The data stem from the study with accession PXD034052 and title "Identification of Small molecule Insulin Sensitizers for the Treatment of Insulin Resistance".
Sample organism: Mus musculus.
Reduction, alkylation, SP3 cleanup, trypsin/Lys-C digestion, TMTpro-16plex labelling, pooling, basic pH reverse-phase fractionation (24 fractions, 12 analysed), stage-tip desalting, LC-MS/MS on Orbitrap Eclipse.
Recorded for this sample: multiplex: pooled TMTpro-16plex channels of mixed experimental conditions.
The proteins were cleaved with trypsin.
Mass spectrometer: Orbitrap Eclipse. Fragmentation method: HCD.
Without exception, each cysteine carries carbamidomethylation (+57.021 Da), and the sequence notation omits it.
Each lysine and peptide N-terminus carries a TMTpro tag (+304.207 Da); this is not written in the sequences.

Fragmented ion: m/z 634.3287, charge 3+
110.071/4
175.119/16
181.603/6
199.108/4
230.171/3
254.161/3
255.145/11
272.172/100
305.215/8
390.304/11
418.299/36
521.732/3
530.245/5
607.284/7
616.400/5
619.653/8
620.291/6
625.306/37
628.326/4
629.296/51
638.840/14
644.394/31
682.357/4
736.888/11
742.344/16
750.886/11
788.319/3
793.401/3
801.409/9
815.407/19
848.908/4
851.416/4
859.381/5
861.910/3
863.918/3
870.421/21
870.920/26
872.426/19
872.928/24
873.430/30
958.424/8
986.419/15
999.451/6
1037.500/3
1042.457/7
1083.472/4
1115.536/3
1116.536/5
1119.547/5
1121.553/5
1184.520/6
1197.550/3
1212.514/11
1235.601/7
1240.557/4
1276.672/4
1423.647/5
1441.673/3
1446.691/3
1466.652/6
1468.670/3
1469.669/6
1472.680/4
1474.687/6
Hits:
- IPEPTPTVDSHEPR, carrying a sodium ion in place of a proton (+21.982 Da) at an undetermined site: 90%
Protein's organism: Mus musculus
Identified fragments:
175.119  y(1) +R
272.172  y(2) +P
625.306  y(5) +SHE
530.245  y(9)²⁺
629.296  y(11)²⁺ +PT
742.344  y(13)²⁺ +PE
418.299  b(1) +I
644.394  b(3) +PE
1276.672  b(9)
750.886  b(11)²⁺ +SH
815.407  b(12)²⁺ +E
254.161  y(2)-H2O
255.145  y(2)-NH3
1042.457  y(9)-NH3
521.732  y(9)-NH3²⁺
1240.557  y(11)-NH3
620.291  y(11)-H2O²⁺
1466.652  y(13)-NH3
390.304  a(1)
616.400  a(3)
628.326  p-H2O³⁺
199.108  int PT
110.071  H immonium
305.215  cleaved tag